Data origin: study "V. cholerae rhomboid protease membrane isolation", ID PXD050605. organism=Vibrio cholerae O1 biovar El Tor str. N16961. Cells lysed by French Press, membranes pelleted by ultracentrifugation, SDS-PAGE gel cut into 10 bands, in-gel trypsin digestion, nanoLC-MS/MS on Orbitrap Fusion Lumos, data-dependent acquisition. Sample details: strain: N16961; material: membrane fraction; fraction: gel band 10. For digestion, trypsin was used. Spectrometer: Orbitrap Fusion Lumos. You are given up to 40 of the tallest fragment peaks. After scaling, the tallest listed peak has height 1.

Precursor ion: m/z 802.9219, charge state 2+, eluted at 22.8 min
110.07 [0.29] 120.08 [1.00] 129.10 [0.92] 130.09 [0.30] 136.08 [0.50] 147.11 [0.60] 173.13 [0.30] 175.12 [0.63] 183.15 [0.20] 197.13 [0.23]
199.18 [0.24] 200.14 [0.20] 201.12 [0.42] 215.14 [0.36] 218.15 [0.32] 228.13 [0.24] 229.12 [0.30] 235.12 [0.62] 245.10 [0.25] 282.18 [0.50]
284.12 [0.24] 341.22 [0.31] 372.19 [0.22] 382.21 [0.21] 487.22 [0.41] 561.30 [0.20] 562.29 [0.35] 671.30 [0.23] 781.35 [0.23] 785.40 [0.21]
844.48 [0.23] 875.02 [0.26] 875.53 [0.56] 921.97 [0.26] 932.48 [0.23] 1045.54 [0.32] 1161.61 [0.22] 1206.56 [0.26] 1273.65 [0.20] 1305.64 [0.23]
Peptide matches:
#1 LSVEDNIM(+15.99)AVLQTR | 60%
Assignments:
175.12 → y1 +R
1305.64 → y11
201.12 → b2 +LS
282.18 → b3-H2O
173.13 → a2